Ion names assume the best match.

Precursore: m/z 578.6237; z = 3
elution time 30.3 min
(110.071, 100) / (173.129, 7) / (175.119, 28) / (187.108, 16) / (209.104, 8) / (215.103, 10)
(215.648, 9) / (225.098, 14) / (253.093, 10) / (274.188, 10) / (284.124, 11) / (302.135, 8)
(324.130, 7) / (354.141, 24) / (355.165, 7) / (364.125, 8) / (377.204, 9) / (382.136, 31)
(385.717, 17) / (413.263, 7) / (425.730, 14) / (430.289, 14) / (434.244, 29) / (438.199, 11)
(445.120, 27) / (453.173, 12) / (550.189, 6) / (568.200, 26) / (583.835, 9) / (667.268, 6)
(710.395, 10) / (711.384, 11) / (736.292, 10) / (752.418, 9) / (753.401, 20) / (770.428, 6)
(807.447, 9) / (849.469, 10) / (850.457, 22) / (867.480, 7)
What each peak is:
  110.071 immonium H
  175.119 y1
  187.108 int(VS)
  209.104 int(HA)
  215.103 int(DV)
  215.648 y3²⁺
  225.098 int(DH-CO)
  253.093 int(DH)
  274.188 y2
  284.124 int(DVS-H2O)
  302.135 int(DVS)
  324.130 int(DHA)
  354.141 a3
  364.125 b3-H2O
  377.204 y6-NH3²⁺
  382.136 b3
  385.717 y6²⁺
  413.263 y3-NH3
  425.730 y7-NH3²⁺
  430.289 y3
  434.244 y7²⁺
  438.199 int(PPQD)
  453.173 b4
  550.189 b5-H2O
  568.200 b5
  583.835 y10²⁺
  667.268 b6
  736.292 b7-H2O
  752.418 y6-H2O
  753.401 y6-NH3
  770.428 y6
  849.469 y7-H2O
  850.457 y7-NH3
  867.480 y7
Top candidate: (ac)-SDHADVSLPPQDRVR, very high, 99%
Modifications: acetylation on the N-terminus
Precursor mass error: +0.0 ppm
Protein match: STAM-binding protein (Stambp, Q8R424)
Position in protein: 2-16
Precursor neutral mass: 1732.849 Da
Order not shown by the fragments: S1-H3, S7-L8, P10-D12

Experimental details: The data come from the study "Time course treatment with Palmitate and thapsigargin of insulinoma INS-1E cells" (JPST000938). Organism of origin: Rattus rattus. Experimental condition: material: INS-1E insulinoma cells; strain: INS-1E. Proteolysis was carried out with trypsin. Instrument used: LTQ Orbitrap Velos. Fragmentation used: HCD.